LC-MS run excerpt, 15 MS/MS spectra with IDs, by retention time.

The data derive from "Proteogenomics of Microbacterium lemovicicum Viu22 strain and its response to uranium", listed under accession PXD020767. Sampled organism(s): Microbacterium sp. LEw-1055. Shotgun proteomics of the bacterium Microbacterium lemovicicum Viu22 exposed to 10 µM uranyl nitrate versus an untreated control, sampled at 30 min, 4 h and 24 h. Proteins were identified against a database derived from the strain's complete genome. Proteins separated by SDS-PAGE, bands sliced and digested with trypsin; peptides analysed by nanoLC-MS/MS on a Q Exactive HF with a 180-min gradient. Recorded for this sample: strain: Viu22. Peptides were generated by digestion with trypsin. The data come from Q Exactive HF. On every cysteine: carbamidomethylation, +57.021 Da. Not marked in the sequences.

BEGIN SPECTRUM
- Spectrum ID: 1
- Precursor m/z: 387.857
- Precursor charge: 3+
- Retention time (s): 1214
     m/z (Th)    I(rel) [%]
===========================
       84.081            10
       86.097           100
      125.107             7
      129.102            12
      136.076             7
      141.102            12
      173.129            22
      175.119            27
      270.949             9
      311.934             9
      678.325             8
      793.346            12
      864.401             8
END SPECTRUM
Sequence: LSPADDEKMR (high, 90%)
Molecular formula: C47H80N14O18S
Bonds covered: 4 of 9
Ions assigned:
imm. K-NH3 84.081
imm. L/I 86.097
a(2) 173.129
y(1) 175.119
y(5) 678.325
y(6) 793.346
y(7) 864.401

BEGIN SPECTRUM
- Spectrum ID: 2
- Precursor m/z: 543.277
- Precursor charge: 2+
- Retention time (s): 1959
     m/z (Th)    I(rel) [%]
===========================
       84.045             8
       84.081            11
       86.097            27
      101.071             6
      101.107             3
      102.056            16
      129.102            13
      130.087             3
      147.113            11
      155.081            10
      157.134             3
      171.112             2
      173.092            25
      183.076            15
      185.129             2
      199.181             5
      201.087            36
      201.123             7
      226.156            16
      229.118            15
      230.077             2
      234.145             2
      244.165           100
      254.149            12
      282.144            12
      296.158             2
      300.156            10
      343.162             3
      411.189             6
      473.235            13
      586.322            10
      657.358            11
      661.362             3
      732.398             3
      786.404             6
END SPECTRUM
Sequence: EAVEALGGDPK (very high, 99%)
Molecular formula: C46H76N12O18
Bonds covered: 7 of 10
Ions assigned:
imm. E-H2O 84.045
imm. K-NH3 84.081
imm. L/I 86.097
imm. K 101.107
a(1) 102.056
y(1)-H2O 129.102
y(1)-NH3 130.087
y(1) 147.113
AL-CO internal 157.134
AV internal 171.112
a(2) 173.092
b(2)-H2O 183.076
AL internal 185.129
b(2) 201.087
VE-CO internal 201.123
y(2)-H2O 226.156
VE internal 229.118
GGD internal 230.077
y(2) 244.165
b(3)-H2O 282.144
b(3) 300.156
LGGD internal 343.162
b(4)-H2O 411.189
y(5) 473.235
y(6) 586.322
y(7) 657.358
y(8) 786.404

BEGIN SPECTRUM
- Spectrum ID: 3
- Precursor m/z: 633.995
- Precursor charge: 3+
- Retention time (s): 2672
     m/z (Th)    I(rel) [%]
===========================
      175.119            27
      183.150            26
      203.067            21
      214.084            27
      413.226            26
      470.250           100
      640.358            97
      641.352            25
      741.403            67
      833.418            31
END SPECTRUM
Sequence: DDLAAHPLPAGTTGIGHTR (high, 90%)
Molecular formula: C81H130N26O27
Bonds covered: 6 of 18
Ions assigned:
y(1) 175.119
a(2) 203.067
y(3) 413.226
y(4) 470.250
y(6) 640.358
y(7) 741.403
b(8) 833.418

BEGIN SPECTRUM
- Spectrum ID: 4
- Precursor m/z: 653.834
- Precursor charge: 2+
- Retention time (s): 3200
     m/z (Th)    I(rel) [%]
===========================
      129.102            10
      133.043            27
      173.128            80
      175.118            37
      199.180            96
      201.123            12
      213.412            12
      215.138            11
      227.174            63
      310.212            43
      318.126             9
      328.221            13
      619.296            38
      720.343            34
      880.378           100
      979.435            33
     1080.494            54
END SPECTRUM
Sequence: ILTVCTGNICR (very high, 99%)
Molecular formula: C53H95N17O17S2
Bonds covered: 6 of 10
Ions assigned:
imm. C(cam) 133.043
TV-CO internal 173.128
y(1) 175.118
a(2) 199.180
TV internal 201.123
LT internal 215.138
b(2) 227.174
b(3)-H2O 310.212
y(2)-NH3 318.126
b(3) 328.221
y(5) 619.296
y(6) 720.343
y(7) 880.378
y(8) 979.435
y(9) 1080.494

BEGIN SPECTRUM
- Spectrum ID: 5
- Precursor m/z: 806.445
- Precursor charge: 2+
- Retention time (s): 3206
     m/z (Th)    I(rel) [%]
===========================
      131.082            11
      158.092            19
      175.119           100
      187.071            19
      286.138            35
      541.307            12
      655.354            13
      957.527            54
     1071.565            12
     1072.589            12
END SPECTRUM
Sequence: GEVVRNPETIASAIR (high, 90%)
Molecular formula: C68H118N22O23
Bonds covered: 5 of 14
Ions assigned:
y(1)-NH3 158.092
y(1) 175.119
b(2) 187.071
b(3) 286.138
b(5) 541.307
b(6) 655.354
y(9) 957.527
y(10) 1071.565

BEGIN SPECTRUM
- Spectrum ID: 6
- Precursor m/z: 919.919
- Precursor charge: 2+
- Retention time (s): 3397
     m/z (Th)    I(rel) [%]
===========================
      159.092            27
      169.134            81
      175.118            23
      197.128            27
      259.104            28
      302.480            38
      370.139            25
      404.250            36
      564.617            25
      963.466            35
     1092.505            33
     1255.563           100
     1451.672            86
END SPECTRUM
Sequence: SGGGEPVYEFNQAAQER (high, 90%)
Molecular formula: C78H115N23O29
Bonds covered: 6 of 16
Ions assigned:
PV-CO internal 169.134
y(1) 175.118
PV internal 197.128
b(4) 259.104
b(5)-H2O 370.139
y(8) 963.466
y(9) 1092.505
y(10) 1255.563
y(12) 1451.672

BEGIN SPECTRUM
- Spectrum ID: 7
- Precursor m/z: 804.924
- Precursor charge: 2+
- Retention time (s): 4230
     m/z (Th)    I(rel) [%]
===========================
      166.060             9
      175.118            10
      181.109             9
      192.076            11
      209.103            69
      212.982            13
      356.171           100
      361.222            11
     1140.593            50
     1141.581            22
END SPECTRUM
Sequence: AHFIPVEELPDSVR (high, 90%)
Molecular formula: C73H113N19O22
Bonds covered: 5 of 13
Ions assigned:
y(1) 175.118
a(2) 181.109
b(2) 209.103
b(3) 356.171
y(3) 361.222
y(10) 1140.593

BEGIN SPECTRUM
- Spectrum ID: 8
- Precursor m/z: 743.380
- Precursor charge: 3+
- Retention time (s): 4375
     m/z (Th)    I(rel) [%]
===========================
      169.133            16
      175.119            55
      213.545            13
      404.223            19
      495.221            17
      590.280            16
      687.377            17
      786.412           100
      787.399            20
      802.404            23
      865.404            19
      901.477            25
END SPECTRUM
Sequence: VEEHLAGELTVTYPVADAASR (high, 90%)
Molecular formula: C97H154N26O34
Bonds covered: 6 of 20
Ions assigned:
y(1) 175.119
y(4) 404.223
b(4) 495.221
y(6) 590.280
y(8) 786.412
y(16)-NH3 2+ 802.404
b(8) 865.404

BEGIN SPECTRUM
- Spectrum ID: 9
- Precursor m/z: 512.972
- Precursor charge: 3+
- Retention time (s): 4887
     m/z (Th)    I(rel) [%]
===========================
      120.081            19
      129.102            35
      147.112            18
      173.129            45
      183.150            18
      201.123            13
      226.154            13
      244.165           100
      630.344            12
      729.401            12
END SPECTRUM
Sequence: VTVGQPILVGTLDPK (high, 90%)
Molecular formula: C70H121N17O21
Bonds covered: 4 of 14
Ions assigned:
y(1)-H2O 129.102
y(1) 147.112
a(2) 173.129
b(2) 201.123
y(2)-H2O 226.154
y(2) 244.165
y(6) 630.344

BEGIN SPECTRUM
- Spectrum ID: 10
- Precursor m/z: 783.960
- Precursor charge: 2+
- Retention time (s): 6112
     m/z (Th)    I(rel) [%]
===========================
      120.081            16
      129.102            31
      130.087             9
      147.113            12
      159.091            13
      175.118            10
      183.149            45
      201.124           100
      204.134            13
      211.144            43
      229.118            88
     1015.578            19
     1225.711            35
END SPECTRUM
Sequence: DLLPIVDKVIQEGK (high, 90%)
Molecular formula: C71H123N17O22
Bonds covered: 5 of 13
Ions assigned:
y(1)-H2O 129.102
y(1)-NH3 130.087
y(1) 147.113
LP-CO internal 183.149
a(2) 201.124
y(2) 204.134
LP internal 211.144
b(2) 229.118
y(9) 1015.578
y(11) 1225.711

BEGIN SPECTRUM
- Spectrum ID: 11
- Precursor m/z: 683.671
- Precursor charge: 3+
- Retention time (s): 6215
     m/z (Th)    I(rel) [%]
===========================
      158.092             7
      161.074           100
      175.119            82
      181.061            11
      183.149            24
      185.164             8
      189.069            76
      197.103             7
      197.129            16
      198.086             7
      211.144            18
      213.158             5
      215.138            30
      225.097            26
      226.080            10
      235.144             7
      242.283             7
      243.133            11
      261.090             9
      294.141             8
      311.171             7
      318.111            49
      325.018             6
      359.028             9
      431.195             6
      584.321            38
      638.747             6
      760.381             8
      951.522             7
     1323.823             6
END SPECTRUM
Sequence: GMEIVYSTEALRDYFVR (high, 90%)
Molecular formula: C92H141N23O28S
Bonds covered: 6 of 16
Ions assigned:
y(1)-NH3 158.092
a(2) 161.074
y(1) 175.119
IV-CO internal 185.164
b(2) 189.069
IV internal 213.158
EI-CO internal 215.138
EI internal 243.133
ME internal 261.090
b(3) 318.111
b(4) 431.195
y(4) 584.321
y(12) 2+ 760.381

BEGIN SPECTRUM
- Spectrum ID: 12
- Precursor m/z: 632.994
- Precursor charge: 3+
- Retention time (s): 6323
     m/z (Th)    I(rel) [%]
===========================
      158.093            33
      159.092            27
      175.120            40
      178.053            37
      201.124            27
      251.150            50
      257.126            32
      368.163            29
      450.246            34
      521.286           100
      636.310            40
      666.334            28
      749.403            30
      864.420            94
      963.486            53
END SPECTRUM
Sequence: QGAQWIHLVDLDAAFGR (very high, 99%)
Molecular formula: C86H129N25O24
Bonds covered: 8 of 16
Ions assigned:
a(2) 158.093
imm. W 159.092
y(1) 175.120
IH internal 251.150
b(3) 257.126
b(4)-NH3 368.163
y(4) 450.246
y(5) 521.286
y(6) 636.310
b(6)-H2O 666.334
y(7) 749.403
y(8) 864.420
y(9) 963.486

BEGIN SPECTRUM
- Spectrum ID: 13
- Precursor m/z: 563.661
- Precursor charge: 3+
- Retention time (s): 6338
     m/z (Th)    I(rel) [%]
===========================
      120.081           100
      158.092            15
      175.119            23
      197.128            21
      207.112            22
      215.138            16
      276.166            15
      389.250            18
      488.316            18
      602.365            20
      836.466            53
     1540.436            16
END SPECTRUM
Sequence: LTALQGGLVSFNVLTR (high, 90%)
Molecular formula: C76H129N21O22
Bonds covered: 7 of 15
Ions assigned:
imm. F 120.081
y(1)-NH3 158.092
y(1) 175.119
b(2)-H2O 197.128
b(2) 215.138
y(2) 276.166
y(3) 389.250
y(4) 488.316
y(5) 602.365
y(7) 836.466

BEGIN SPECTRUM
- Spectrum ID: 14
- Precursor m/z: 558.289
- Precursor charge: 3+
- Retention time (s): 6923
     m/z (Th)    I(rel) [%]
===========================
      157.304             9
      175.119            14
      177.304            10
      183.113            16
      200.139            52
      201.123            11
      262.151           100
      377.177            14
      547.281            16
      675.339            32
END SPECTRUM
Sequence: NLGTDLEAAIQAVDSR (high, 90%)
Molecular formula: C69H117N21O27
Bonds covered: 5 of 15
Ions assigned:
y(1) 175.119
a(2) 200.139
y(2) 262.151
y(3) 377.177
y(5) 547.281
y(6) 675.339

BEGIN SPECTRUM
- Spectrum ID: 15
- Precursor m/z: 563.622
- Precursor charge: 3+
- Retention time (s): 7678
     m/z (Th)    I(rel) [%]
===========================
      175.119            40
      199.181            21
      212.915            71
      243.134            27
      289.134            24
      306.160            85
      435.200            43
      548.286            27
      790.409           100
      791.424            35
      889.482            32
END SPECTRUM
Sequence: DGLTGENLVELLEMR (high, 90%)
Molecular formula: C71H121N19O26S
Bonds covered: 6 of 14
Ions assigned:
y(1) 175.119
EL internal 243.134
y(2)-NH3 289.134
y(2) 306.160
y(3) 435.200
y(4) 548.286
y(6) 790.409
y(7) 889.482